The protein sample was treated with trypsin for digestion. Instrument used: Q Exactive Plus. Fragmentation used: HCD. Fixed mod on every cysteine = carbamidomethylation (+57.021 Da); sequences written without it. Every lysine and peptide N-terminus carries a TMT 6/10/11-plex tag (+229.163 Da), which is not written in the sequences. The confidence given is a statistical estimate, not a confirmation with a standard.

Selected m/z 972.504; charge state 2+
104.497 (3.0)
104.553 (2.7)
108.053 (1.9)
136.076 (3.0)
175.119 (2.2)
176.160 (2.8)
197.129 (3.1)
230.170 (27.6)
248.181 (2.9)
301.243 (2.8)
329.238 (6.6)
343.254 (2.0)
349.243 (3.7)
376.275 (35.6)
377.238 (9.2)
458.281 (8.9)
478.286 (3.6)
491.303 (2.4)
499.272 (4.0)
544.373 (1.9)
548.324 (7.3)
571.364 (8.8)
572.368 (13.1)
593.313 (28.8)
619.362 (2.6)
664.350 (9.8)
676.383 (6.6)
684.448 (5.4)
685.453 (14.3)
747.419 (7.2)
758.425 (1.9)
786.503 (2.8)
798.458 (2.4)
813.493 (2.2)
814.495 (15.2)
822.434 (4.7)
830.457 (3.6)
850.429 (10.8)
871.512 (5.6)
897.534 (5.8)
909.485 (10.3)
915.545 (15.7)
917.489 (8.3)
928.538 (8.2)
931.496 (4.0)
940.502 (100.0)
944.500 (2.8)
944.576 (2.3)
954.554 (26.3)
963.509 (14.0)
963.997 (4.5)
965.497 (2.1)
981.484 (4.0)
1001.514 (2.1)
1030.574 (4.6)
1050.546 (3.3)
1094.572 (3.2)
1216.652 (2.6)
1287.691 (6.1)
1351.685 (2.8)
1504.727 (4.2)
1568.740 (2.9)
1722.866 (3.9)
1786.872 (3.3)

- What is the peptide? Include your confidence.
  FTDAWLSM[Oxidation]AGAGDK - very high, 99%

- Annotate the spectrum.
  whole tag (230.17) | a1 (349.24) | y1 (376.28) | b1 (377.24) | b2 (478.29) | y2 (491.30) | y3 (548.32) | b3 (593.31) | y4 (619.36) | b4 (664.35) | y5 (676.38) | y6 (747.42) | a5 (822.43) | y7-CH4SO (830.46) | b5 (850.43) | y8-CH4SO (917.49) | precursor-CH4SO++ (940.50) | b6 (963.51) | y8 (981.48) | y9-CH4SO (1030.57) | b7 (1050.55) | y9 (1094.57) | y10-CH4SO (1216.65) | y11-CH4SO (1287.69) | y11 (1351.69) | b13-CH4SO (1504.73)

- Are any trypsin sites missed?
  It has none.

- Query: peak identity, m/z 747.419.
  m/z 747.419 is labelled y6, which refers to the last 6 residues (AGAGDK), charge 1+.

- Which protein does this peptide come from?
  Carbohydrate ABC transporter substrate-binding protein (DQK91_16830, A0A6P1ZCR0), residues 263 to 276; number of other genes with the same peptide: 1.

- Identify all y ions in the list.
  y1, y2, y3, y4, y5, y6, y8, y9 and y11.